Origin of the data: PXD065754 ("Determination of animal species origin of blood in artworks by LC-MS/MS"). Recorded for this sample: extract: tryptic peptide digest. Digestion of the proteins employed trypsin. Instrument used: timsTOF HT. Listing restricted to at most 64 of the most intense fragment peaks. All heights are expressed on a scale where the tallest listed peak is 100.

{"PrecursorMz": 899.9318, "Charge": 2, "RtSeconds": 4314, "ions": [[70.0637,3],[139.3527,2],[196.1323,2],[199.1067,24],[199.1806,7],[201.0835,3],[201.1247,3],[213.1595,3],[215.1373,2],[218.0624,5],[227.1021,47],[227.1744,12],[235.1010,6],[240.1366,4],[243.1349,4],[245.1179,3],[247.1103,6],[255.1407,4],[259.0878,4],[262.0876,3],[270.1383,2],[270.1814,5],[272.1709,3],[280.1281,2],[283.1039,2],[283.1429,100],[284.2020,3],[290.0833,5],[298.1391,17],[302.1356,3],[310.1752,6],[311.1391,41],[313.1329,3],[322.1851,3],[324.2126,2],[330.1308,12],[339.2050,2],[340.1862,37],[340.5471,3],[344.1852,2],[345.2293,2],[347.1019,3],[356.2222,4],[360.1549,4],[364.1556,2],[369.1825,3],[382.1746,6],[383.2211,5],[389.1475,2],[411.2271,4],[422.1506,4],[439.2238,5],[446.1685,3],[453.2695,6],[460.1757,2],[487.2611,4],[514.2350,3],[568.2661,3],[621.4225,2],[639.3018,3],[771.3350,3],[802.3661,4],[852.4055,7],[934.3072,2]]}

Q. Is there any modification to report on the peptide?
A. No modification to report.

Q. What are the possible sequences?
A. FYAPELLYYAEEYK
Chance of being right: 99%
Other candidates: n/a

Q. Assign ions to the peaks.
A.
y2 310.1752
y3 439.2238
y4 568.2661
y5 639.3018
y6 802.3661
b2 311.1391
b3 382.1746
a2 283.1429
int(APE-H2O) 280.1281
int(APE) 298.1391
int(AEE) 330.1308
int(PEL) 340.1862
int(ELL) 356.2222
int(APEL) 411.2271
int(PELL) 453.2695
Imm-P 70.0637

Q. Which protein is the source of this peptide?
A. Albumin (ALB, P49064, Felis catus), residues 173 to 186.